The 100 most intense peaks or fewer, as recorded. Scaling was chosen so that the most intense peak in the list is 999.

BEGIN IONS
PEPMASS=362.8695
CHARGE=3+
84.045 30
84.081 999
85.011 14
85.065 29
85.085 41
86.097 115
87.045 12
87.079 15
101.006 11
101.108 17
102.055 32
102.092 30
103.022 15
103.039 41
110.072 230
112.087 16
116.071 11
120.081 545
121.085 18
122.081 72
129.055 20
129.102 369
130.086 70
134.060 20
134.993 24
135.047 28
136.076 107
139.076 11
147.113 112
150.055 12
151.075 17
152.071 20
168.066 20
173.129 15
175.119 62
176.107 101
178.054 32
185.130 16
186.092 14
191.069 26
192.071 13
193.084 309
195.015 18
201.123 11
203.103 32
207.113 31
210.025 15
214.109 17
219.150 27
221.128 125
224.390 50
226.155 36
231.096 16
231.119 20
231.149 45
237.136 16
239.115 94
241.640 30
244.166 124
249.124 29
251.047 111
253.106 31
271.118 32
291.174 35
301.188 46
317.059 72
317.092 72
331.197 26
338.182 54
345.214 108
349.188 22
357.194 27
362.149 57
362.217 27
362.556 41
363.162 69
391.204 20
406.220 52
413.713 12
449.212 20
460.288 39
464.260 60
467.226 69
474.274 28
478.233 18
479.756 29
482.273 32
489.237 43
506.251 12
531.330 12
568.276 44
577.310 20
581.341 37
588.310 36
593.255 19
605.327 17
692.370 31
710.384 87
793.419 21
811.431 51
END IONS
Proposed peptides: {"KFTEVHTPK": "secure, 99%"}
Mods: none; Formula: C50H79N13O14; Calculated mass: 1085.5869 Da; Explained intensity: 56%; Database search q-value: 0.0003; Observed mass: 1085.587 Da; Residues whose order the peaks leave open: none
Peak assignments: 84.045 immonium E-H2O | 84.081 immonium K-NH3 | 85.085 immonium K-NH3 isotope | 101.108 a1 | 102.055 immonium E | 110.072 immonium H | 120.081 immonium F | 121.085 immonium F isotope | 129.102 y1-H2O | 130.086 y1-NH3 | 147.113 y1 | 226.155 y2-H2O | 241.640 y4 2+ | 244.166 y2 | 291.174 y5 2+ | 338.182 int(VHT) | 345.214 y3 | 357.194 precursor-NH3 3+ | 406.220 y7 2+ | 413.713 b7-NH3 2+ | 464.260 y4-H2O | 467.226 int(TEVH) | 479.756 y8 2+ | 482.273 y4 | 489.237 b4-NH3 | 581.341 y5 | 605.327 b5 | 692.370 y6-H2O | 710.384 y6 | 793.419 y7-H2O | 811.431 y7

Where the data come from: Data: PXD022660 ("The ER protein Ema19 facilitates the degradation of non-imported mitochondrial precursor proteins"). Organisms in this study: Chlamydomonas reinhardtii and Saccharomyces cerevisiae. Experimental condition: material: cell lysate; medium: full medium with 2% glucose; extract: GFP-Trap co-immunoprecipitation, on-bead tryptic digest. Protease for the digest: trypsin. Data were collected on Q Exactive HF. Note that fragments of known charge are reported as if singly charged.